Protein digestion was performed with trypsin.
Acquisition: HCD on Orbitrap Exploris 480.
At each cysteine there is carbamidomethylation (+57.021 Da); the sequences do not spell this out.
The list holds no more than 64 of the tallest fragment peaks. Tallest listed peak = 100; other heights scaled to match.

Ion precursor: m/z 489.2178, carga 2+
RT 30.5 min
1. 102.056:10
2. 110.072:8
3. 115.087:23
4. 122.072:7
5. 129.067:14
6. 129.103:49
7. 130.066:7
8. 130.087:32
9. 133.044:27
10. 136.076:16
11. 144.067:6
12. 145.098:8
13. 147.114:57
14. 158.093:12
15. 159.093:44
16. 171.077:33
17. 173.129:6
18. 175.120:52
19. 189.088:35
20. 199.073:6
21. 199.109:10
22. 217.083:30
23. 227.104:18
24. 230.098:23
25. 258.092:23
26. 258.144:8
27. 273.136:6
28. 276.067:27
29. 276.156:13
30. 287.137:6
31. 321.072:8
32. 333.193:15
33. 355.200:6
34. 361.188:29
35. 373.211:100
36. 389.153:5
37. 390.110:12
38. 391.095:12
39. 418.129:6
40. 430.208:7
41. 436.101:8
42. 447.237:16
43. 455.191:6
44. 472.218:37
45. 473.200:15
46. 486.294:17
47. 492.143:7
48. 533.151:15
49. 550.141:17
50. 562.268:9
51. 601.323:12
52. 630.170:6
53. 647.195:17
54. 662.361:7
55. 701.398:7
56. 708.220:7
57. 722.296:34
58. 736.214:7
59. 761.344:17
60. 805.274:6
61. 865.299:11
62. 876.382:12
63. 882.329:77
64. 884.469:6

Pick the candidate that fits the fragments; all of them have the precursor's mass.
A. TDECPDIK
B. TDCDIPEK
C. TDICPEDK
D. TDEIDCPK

Candidate B.

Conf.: very strong, 99%
Annotated peaks: y3 (373.21), y1 (147.11), y1-H2O (129.10), a2 (189.09), y1-NH3 (130.09), b2 (217.08), Imm-C(cam) (133.04), y4 (486.29), y2 (276.16), DCD internal (391.10), y5 (601.32), y7 (876.38), Imm-E (102.06), y2-H2O (258.14), b4 (492.14), y3-H2O (355.20), b2-H2O (199.07), CDI internal (389.15)